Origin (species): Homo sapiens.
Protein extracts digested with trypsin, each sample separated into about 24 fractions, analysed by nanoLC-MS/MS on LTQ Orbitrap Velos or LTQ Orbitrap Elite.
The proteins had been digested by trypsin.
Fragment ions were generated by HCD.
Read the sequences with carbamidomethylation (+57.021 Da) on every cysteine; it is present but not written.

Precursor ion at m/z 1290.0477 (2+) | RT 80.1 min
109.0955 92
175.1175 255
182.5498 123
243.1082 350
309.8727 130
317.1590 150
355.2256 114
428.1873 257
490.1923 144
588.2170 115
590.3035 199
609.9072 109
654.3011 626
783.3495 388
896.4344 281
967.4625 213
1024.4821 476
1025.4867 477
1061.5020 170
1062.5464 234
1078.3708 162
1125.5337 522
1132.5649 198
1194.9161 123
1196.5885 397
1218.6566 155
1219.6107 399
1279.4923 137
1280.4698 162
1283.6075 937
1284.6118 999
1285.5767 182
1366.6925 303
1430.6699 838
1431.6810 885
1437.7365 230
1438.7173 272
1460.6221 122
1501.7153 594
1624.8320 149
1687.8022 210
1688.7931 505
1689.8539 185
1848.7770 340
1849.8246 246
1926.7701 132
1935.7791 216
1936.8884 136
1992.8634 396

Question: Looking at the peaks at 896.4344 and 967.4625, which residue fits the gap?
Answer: A difference of 71.0281 is observed; it matches alanine (A), residue mass 71.0371.

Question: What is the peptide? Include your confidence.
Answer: NQGQCGSCWAFSATGALEGQM[+15.9949]FR 0.99

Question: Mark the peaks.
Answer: 175.1175 = y1, 654.3011 = y5, 783.3495 = y6, 896.4344 = y7, 967.4625 = y8, 1024.4821 = y9, 1125.5337 = y10, 1196.5885 = y11, 1283.6075 = y12, 1430.6699 = y13, 1501.7153 = y14, 1687.8022 = y15, 243.1082 = b2, 428.1873 = b4, 588.2170 = b5, 1078.3708 = b9, 590.3035 = y5-CH4SO, 1132.5649 = y11-CH4SO, 1219.6107 = y12-CH4SO, 1025.4867 = y9 M+1, 1284.6118 = y12 M+1, 1431.6810 = y13 M+1